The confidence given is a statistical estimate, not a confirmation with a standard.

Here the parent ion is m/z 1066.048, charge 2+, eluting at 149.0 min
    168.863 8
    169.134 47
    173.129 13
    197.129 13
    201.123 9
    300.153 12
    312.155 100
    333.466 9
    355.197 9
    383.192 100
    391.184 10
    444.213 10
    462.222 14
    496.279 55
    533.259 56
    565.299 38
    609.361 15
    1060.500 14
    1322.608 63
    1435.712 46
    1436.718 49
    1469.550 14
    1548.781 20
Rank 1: SLPVDAIIFDLEDAVAADEK, high
PTMs: none; Molecular formula: C95H151N21O34; Calculated mass: 2130.0732 Da; Backbone bonds with an ion: 7 of 19; Protein match: Citrate lyase, beta subunit (citE, Q5LXD8); Species: Ruegeria pomeroyi; Precursor neutral mass: 2130.081 Da; Residues whose order the peaks leave open: S1-L2, P3-A6, F9-V15, D18-K20
Fragment matches:
m/z 391.184: y(3)
m/z 462.222: y(4)
m/z 533.259: y(5)
m/z 1322.608: y(12)
m/z 1435.712: y(13)
m/z 1548.781: y(14)
m/z 201.123: b(2)
m/z 444.213: y(4)-H2O
m/z 565.299: b(6)-H2O
m/z 173.129: a(2)
m/z 169.134: int(PV-CO)
m/z 197.129: int(PV)
m/z 300.153: int(DAI)
m/z 312.155: int(PVD)
m/z 383.192: int(PVDA)
m/z 496.279: int(PVDAI)
m/z 609.361: int(PVDAII)
m/z 1436.718: y(13) M+1

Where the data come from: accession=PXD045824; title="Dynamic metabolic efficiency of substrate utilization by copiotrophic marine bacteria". Organisms in this study: Alteromonas macleodii and Ruegeria pomeroyi DSS-3. Sample details: strain: DSS-3; material: cells; medium: acetate. Protease for the digest: trypsin. Mass spectrometer: Orbitrap Fusion.